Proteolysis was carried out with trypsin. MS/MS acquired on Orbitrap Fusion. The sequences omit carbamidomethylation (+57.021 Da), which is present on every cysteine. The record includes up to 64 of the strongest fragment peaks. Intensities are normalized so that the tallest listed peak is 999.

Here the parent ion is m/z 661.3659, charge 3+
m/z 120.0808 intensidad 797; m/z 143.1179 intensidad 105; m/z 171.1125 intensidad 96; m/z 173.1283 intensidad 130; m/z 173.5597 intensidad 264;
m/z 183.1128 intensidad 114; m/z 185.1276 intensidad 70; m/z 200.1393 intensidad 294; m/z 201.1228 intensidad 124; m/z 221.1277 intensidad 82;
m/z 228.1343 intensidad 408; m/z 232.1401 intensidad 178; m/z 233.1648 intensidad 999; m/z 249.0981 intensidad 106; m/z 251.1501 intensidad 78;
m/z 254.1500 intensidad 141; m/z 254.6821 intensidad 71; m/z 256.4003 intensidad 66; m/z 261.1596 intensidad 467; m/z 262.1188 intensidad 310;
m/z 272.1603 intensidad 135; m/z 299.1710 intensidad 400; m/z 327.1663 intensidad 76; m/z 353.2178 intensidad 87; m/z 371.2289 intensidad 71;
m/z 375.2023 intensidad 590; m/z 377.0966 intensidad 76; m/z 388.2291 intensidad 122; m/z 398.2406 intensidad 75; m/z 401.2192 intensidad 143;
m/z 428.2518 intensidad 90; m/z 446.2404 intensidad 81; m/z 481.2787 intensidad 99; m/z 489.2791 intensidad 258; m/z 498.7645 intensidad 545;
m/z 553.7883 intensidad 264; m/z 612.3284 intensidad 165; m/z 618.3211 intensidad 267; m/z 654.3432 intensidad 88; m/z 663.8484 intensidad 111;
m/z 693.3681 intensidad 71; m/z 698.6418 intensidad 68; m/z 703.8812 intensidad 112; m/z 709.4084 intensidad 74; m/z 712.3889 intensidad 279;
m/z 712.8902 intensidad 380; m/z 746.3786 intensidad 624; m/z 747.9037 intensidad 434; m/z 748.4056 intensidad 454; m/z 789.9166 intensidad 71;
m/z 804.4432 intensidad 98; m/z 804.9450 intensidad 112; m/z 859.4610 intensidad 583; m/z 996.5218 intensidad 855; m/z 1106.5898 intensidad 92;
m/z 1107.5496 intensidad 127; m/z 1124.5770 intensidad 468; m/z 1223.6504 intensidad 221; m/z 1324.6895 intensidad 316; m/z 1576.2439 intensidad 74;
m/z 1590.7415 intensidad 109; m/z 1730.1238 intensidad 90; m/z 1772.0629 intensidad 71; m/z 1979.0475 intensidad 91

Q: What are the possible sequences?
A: LFNLAVTVQHLQETGVGR
Estimated confidence: very strong, 99%

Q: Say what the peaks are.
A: y2 +GR at 232.1401; y4 +GV at 388.2291; y5 +T at 489.2791; y6 +E at 618.3211; y7 +Q at 746.3786; y8 +L at 859.4610; y9 +H at 996.5218; y9^2+ at 498.7645; y10 +Q at 1124.5770; y11 +V at 1223.6504; y11^2+ at 612.3284; y12 +T at 1324.6895; y13^2+ +V at 712.3889; y14^2+ +A at 747.9037; y15^2+ +L at 804.4432; b2 +LF at 261.1596; b3 +N at 375.2023; y10-NH3 at 1107.5496; y10-H2O^2+ at 553.7883; y12-NH3^2+ at 654.3432; b10-NH3 at 1106.5898; a2 at 233.1648; int. AV-CO at 143.1179; int. AV at 171.1125; int. VT-CO at 173.1283; int. VT-H2O at 183.1128; int. LA at 185.1276; int. NL-CO at 200.1393; int. VT at 201.1228; int. NL at 228.1343; int. HL at 251.1501; int. AVT-H2O at 254.1500; int. FN at 262.1188; int. AVT at 272.1603; int. NLA at 299.1710; int. AVTV at 371.2289; int. NLAV at 398.2406; int. VTVQ at 428.2518; int. FNLA at 446.2404; imm F at 120.0808; y13^2+ isotope at 712.8902; y14^2+ isotope at 748.4056; y15^2+ isotope at 804.9450

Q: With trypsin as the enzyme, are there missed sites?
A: None were missed.

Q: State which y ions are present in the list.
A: y2, y4, y5, y6, y7, y8, y9, y10, y11, y12, y13, y14 and y15.

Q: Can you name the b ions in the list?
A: b2 and b3.